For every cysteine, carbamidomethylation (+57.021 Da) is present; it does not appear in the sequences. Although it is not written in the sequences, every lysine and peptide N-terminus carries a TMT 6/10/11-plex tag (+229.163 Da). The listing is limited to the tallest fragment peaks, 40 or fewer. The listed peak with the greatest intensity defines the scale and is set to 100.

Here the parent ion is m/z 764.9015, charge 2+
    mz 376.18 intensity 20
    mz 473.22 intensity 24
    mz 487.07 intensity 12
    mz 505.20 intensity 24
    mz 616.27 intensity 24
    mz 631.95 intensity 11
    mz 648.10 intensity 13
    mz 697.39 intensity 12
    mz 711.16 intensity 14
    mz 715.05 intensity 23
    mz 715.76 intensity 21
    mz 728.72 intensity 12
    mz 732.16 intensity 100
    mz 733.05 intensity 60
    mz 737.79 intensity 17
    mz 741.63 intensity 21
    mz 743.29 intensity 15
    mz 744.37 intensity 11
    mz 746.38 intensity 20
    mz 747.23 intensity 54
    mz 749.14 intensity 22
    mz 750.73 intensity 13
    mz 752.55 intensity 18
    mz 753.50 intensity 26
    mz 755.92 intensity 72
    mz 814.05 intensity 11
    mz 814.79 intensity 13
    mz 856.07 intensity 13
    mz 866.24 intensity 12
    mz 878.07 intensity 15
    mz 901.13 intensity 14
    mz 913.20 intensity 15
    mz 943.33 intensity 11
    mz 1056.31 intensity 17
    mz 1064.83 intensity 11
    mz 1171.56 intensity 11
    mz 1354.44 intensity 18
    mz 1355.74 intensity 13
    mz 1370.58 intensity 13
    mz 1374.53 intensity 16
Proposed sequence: QEEVWPALGDR (98%)
Modifications: only the fixed ones | Molecular formula: C65[13C]4H106N17[15N]O21 | Precursor error: +0.0 ppm | Share of listed intensity explained: 23% | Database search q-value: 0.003 | Measured neutral mass: 1527.788 Da
Fragment assignments: b2 at 487.07, b3 at 616.27, b4 at 715.05, parent-H2O 2+ at 755.92, y7 at 814.05, b5 at 901.13, y8 at 913.20, y10 at 1171.56, b10 at 1354.44

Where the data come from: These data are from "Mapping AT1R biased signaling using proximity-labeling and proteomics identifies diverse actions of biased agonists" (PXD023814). The sample was sourced from Homo sapiens. Experimental condition: material: cells (streptavidin-enriched proximity-labeled proteins); genotype: doxycycline-inducible AT1R-APEX overexpression; extract: biotin-streptavidin enrichment; method: TMT multiplexed labeling, Orbitrap. The digest was prepared with trypsin. Fragment ions were generated by CID. Expect fragment mass errors of up to 0.5 m/z.